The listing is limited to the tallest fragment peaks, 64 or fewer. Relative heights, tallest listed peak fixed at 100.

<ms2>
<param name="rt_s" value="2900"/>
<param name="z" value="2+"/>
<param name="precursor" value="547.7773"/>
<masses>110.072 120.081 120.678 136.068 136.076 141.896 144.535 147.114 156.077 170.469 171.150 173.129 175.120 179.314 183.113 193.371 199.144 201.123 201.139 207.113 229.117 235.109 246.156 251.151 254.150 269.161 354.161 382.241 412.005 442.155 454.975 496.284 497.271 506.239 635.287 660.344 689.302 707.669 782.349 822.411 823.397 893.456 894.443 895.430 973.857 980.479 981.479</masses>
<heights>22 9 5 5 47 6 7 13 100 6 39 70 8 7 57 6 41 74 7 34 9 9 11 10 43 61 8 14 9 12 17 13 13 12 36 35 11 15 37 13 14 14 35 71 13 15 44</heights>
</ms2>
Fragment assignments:
ion	m/z
y1	156.077
y2	269.161
y3	382.241
y4	497.271
y6	823.397
y7	894.443
b2	201.123
y2-H2O	251.151
b2-H2O	183.113
b3-H2O	254.150
a2	173.129
internal-AY-CO	207.113
internal-N(+0.98)L	229.117
internal-AY	235.109
imm. H	110.072
imm. Y	136.076
Peptide call: LSAYYN(+0.98)LLH - firm
Calculated monoisotopic mass: 1093.5444 Da
Bonds covered: 6 of 8
Protein match: Prolactin (PRL, P01236)
Location: 193-201
Taxon: Homo sapiens

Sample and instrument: The sample was sourced from Homo sapiens. Dissociation method: HCD.